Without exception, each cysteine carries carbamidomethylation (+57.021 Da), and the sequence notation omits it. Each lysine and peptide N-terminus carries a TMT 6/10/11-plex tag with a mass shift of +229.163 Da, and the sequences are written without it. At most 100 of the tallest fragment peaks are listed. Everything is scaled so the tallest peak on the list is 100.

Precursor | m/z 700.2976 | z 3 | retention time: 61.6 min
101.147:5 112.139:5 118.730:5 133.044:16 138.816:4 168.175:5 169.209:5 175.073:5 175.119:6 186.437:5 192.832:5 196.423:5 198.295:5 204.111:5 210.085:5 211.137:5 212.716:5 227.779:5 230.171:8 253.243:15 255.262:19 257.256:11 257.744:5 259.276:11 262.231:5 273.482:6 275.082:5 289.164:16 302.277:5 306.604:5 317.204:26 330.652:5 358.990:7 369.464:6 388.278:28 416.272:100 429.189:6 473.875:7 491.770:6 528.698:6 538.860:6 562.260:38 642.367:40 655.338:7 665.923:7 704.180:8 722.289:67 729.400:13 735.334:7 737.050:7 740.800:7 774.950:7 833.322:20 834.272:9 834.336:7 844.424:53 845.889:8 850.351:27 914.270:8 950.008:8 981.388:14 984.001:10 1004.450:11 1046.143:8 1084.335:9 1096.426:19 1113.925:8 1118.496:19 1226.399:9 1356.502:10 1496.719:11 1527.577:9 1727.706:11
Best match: SVPESDCNMQCSGENR
Posterior probability: 99%
Mods: only the fixed ones
Explained intensity: 56%
Backbone bonds with an ion: 12 of 15
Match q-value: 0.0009
Organism: Mytilus galloprovincialis
Precursor neutral mass: 2097.871 Da
Order not fixed by the main ion series: P3-E4, S12-E14
Assignments:
ion	m/z
Imm-C(cam)	133.044
y1+	175.119
cleaved tag	230.171
int(CN)	275.082
y2+	289.164
b1+	317.204
a2+	388.278
b2+	416.272
y5+	562.260
b4+	642.367
y6+	722.289
b5+	729.400
y7-NH3+	833.322
b6+	844.424
y7+	850.351
y8+	981.388
b7+	1004.450
b8+	1118.496

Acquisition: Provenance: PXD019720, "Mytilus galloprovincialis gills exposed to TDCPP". The biological source of the sample is Mytilus galloprovincialis. The sample: run type: fraction series; material: gills; mixed conditions: control, solvent control (acetone) and TDCPP 10 µg/L at 7 and 28 days; extract: high pH reversed-phase peptide fraction; fraction: fraction 1. The digesting enzyme was trypsin. Acquisition instrument: LTQ Orbitrap Elite.